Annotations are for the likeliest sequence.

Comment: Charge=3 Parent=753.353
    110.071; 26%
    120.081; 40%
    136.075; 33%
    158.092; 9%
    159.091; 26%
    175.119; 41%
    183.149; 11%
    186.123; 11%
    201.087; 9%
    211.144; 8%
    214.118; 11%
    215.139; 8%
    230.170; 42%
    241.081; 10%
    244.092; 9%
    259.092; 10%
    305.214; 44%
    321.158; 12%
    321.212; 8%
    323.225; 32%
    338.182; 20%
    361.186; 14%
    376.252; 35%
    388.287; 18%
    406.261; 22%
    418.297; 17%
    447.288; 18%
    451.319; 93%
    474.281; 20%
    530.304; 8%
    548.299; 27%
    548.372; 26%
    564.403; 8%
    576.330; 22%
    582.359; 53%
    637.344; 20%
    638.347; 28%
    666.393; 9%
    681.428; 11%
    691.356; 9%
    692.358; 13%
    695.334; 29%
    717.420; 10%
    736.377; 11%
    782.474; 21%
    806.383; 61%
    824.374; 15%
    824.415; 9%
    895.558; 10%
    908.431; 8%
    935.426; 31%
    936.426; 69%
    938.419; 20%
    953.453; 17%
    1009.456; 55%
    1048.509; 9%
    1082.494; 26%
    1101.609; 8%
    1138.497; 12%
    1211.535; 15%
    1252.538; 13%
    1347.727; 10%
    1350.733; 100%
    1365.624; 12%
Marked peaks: 175.119 = y1; 338.182 = y2; 637.344 = y4; 376.252 = b1; 447.288 = b2; 576.330 = b3; 691.356 = b4; 806.383 = b5; 935.426 = b6; 1048.509 = b7; 158.092 = y1-NH3; 321.158 = y2-NH3; 136.075 = imm(Y); 159.091 = imm(W); 305.214 = intact tag
Putative IDs:
#1 (+304.21)-AAEDDELEEEADWIYR, 99%
PTMs: a TMTpro tag on the N-terminus; Calculated mass: 2257.0347 Da; Explained intensity: 27%; Bond coverage: 10 of 15; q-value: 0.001; Source protein: Transcription elongation factor SPT6 (Supt6h, Q62383); Location: 307-322; Neutral mass: 2257.037 Da; Order taken from the database: E8-D12, W13-I14

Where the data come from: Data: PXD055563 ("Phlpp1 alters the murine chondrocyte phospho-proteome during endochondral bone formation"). The sample was sourced from Mus musculus. Recorded for this sample: material: chondrocytes; extract: total protein (unenriched); fraction: 01. Enzymatic digestion was performed using trypsin. Instrument = Orbitrap Fusion Lumos.